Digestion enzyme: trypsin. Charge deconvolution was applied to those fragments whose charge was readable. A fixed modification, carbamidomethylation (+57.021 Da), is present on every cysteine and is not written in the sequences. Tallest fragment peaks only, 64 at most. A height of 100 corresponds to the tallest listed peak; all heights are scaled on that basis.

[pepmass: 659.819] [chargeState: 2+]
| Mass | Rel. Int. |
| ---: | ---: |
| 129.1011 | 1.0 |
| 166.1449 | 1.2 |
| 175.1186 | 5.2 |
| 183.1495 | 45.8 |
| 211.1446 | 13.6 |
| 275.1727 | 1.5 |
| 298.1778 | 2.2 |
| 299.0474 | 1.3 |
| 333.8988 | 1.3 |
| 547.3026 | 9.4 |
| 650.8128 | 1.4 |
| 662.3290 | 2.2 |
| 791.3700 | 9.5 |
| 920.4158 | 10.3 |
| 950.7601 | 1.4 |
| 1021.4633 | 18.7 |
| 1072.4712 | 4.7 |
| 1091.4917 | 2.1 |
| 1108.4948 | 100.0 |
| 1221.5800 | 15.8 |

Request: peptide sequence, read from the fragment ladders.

The precursor is at m/z 659.819, its charge is 2+, and its neutral mass is 1317.623 Da.

y series from the C-terminal end, starting value H2O + H+ (19.018):
y1 175.1186: +156.1008 = R
y 547.3026: +372.1840 = an unassigned stretch
y 662.3290: +115.0264 = D
y 791.3700: +129.0410 = E
y 920.4158: +129.0458 = E
y 1021.4633: +101.0475 = T
y 1108.4948: +87.0315 = S
y 1221.5800: +113.0852 = L/I
MH+ minus the last y ion: 97.05 = P

The b series is read from the N-terminus and starts from a proton (1.007):
b2 211.1446: +210.1373 = a gap (could be L/I + P, in either order)
b3 298.1778: +87.0332 = S

Partial sequence: PLSTEED<372.1840>R. Read L as L or I.

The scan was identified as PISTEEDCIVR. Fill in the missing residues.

Gap 372.1840 -> C[Carbamidomethyl]IV (372.183)
Its calculated mass is 1317.623 Da, and the precursor gives 1317.623.

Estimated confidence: almost certain
Assigned peaks:
175.1186: y1
183.1495: a2
211.1446: b2
298.1778: b3
547.3026: y4
650.8128: precursor-H2O²⁺
662.3290: y5
791.3700: y6
920.4158: y7
1021.4633: y8
1108.4948: y9
1221.5800: y10